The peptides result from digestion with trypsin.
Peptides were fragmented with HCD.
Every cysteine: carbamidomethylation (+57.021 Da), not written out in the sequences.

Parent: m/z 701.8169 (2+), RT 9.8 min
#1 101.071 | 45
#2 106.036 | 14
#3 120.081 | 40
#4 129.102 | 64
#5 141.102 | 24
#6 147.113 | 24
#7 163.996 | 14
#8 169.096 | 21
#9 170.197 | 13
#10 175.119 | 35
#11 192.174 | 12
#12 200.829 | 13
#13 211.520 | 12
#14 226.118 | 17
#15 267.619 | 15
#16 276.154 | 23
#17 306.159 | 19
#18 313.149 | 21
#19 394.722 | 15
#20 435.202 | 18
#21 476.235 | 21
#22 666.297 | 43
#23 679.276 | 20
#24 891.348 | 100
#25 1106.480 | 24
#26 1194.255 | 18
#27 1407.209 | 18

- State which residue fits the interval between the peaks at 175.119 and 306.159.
  It works out to 131.040, which fits methionine (M) (residue mass 131.040).

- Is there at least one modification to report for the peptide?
  The answer is no.

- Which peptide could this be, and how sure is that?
  APQSKPDEDEMR
Est. probability: 0.99

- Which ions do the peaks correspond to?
  101.07 (Imm-Q) | 141.10 (a2) | 169.10 (b2) | 175.12 (y1) | 226.12 (int(PQ)) | 306.16 (y2) | 313.15 (int(PQS)) | 435.20 (y3) | 666.30 (y11²⁺) | 679.28 (y5) | 891.35 (y7) | 1106.48 (y9)

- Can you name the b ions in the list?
  b2.

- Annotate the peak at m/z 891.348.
  Peak m/z 891.348 -> y7: the last 7 residues (PDEDEMR), charge 1+.